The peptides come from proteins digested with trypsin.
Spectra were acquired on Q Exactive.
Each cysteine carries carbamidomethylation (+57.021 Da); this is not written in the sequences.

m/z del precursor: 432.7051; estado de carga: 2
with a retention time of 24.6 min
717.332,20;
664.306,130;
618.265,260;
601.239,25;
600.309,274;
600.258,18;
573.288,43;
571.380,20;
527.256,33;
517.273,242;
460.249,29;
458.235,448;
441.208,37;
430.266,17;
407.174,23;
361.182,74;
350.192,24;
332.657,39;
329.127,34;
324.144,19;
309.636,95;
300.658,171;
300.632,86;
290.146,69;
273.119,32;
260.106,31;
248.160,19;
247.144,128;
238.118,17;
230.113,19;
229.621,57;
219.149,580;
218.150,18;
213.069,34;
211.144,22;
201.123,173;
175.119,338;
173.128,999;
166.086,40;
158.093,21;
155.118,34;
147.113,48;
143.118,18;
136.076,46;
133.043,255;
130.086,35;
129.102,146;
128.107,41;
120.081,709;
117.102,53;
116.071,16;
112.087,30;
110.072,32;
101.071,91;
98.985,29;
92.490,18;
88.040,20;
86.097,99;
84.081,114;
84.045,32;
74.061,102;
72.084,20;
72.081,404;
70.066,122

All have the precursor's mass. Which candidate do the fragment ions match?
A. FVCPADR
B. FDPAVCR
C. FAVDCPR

Candidate A. b and y ions with a match: 10 for A, 2 for B and 2 for C.

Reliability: 99%
Peak identities: immonium F 120.081; a2 219.149; y4 458.235; immonium V 72.081; y1 175.119; y5 618.265; immonium C(cam) 133.043; b2 247.144; immonium P 70.066; y5²⁺ 309.636; y5-H2O²⁺ 300.632; y3 361.182; y2 290.146; y4²⁺ 229.621; y4-NH3 441.208; int. CPA 329.127; y2-NH3 273.119; int. VC 260.106; immonium R-NH3 112.087; y5-NH3 601.239; b3 407.174; y1-NH3 158.093; immonium D 88.040; y6 717.332; y5-H2O 600.258